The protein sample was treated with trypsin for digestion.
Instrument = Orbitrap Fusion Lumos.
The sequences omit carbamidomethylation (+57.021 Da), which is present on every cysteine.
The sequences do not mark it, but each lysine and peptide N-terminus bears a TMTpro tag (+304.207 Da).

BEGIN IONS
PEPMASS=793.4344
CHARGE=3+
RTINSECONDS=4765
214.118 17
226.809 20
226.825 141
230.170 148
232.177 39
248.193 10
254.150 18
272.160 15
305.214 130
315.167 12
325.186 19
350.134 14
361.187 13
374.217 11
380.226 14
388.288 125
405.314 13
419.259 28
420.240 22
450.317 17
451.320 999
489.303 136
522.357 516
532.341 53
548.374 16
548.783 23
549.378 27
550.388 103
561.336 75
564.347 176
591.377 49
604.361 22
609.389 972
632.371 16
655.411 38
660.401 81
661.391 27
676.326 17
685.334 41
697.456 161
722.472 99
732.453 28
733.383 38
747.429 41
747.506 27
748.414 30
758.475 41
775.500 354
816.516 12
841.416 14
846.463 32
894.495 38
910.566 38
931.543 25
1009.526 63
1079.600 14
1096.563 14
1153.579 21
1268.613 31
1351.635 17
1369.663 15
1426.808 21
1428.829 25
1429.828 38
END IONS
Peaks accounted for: y1 +K (451.320) | y2 +V (550.388) | y3 +F (697.456) | y5 +NV (910.566) | b1 +N (419.259) | b2 +I (532.341) | b3 +Q (660.401) | b4 +S (747.429) | b5 +F (894.495) | b6 +N[+0.9840] (1009.526) | b7 +S (1096.563) | b8 +G (1153.579) | b9 +D (1268.613) | b10 +T (1369.663) | b10-H2O (1351.635) | internal TVN (315.167) | internal SFN[+0.9840] (350.134) | internal NVF (361.187) | tag ion (305.214)
ID: NIQSFN[+0.9840]SGDTVNVFVK
Chance of being right: 99%
Other contenders: n/a
Mods: deamidation on N6 | Calculated mass: 2377.2775 Da | Precursor error: +1.6 ppm | Share of listed intensity explained: 34% | From protein: Large ribosomal subunit protein bL19 (rplS, Q6ML99) | Organism: Bdellovibrio bacteriovorus | Precursor neutral mass: 2377.281 Da